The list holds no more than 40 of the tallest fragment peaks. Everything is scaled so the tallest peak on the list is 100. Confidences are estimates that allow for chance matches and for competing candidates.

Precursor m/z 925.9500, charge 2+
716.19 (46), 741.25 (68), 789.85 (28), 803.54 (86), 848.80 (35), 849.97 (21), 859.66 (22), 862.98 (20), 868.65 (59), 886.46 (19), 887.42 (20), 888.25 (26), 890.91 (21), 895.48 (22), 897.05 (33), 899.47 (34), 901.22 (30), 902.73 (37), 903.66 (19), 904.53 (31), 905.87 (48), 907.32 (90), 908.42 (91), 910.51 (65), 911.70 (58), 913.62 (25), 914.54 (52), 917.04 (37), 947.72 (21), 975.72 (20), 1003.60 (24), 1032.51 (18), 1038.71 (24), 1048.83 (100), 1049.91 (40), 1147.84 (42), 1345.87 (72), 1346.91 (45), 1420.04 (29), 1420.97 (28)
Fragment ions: y10 (1048.83), b7 (803.54), y16++ (868.65), y11 (1147.84), y10 iso1 (1049.91), precursor-H2O++ (917.04), y8 (848.80), b8 (904.53), b13 (1420.04), b13 iso1 (1420.97), b9 (1003.60), y16-H2O++ (859.66), y8 iso1 (849.97), y9 (947.72), a9 (975.72), b8-H2O (886.46)
Call: DETDDKVTVESAEATLK
Match probability: 0.90
Modified residues: none | Molecular formula: C76H127N19O34 | Precursor mass error: +3.3 ppm | Intensity explained: 38% | Bond coverage: 6 of 16 | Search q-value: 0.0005 | Neutral mass: 1849.885 Da | Residues the ladder does not order: E2-K6, E10-E13, A14-K17

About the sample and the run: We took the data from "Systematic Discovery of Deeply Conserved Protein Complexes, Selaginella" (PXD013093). The sample analysed here came from Selaginella moellendorffii. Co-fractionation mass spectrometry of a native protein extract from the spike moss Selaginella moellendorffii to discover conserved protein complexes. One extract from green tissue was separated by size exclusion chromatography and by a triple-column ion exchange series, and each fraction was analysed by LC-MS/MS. Experimental condition: run type: fraction series; material: green tissue; extract: native protein extract, size exclusion chromatography; fraction: SEC fraction 23. Proteolysis: trypsin. Instrument for these spectra: Orbitrap Fusion Lumos. Fragment masses are of low resolution, good to about 0.5 m/z.